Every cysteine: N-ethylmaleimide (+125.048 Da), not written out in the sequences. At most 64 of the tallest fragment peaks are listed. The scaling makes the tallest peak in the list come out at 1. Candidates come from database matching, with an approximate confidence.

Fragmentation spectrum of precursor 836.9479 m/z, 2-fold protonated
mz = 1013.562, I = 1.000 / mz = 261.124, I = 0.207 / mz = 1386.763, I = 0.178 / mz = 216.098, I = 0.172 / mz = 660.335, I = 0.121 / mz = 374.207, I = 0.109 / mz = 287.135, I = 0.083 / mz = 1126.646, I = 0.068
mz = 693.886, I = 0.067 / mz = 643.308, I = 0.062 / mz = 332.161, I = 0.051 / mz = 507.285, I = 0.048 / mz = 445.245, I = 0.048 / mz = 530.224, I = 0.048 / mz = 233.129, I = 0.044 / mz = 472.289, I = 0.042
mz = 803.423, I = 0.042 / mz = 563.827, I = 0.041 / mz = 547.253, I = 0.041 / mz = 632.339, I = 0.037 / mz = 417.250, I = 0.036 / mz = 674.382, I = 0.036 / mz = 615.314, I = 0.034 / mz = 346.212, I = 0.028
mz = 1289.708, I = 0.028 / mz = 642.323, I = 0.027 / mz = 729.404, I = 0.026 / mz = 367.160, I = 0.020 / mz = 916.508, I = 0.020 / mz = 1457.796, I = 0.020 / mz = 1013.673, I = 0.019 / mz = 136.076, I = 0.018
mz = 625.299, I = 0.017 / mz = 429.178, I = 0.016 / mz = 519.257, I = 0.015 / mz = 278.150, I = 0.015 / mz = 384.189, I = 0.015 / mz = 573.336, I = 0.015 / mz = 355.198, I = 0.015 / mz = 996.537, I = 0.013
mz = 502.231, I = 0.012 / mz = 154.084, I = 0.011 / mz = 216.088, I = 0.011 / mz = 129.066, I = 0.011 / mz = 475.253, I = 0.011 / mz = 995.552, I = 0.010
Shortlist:
  TNAPYIPIETTPISR - 99%
Elemental formula: C75H121N19O24
Monoisotopic mass: 1671.8832 Da
Precursor mass error: -1.2 ppm
Matched intensity: 92%
Backbone bonds with an ion: 10 of 14
Protein match: Eukaryotic translation initiation factor 4G1, isoform B (eIF4G1, A8DZ29)
Position in protein: 549-563
Peak labels:
472.289 → y4
573.336 → y5
674.382 → y6
803.423 → y7
916.508 → y8
1013.562 → y9
507.285 → y9++
1126.646 → y10
563.827 → y10++
1289.708 → y11
1386.763 → y12
693.886 → y12++
1457.796 → y13
729.404 → y13++
216.098 → b2
287.135 → b3
384.189 → b4
547.253 → b5
660.335 → b6
995.552 → y9-H2O
996.537 → y9-NH3
367.160 → b4-NH3
530.224 → b5-NH3
642.323 → b6-H2O
643.308 → b6-NH3
519.257 → a5
632.339 → a6
233.129 → int PY-CO
261.124 → int PY
332.161 → int APY
374.207 → int PYI
445.245 → int APYI
136.076 → Imm-Y

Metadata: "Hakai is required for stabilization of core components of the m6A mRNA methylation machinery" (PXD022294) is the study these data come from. Organism of origin: Drosophila melanogaster. The sample: strain: S2R+; material: cells; genotype: control knockdown (lacZ dsRNA). Proteins were subjected to digestion with trypsin. The measurements used Q Exactive Plus as the mass spectrometer and HCD for fragmentation.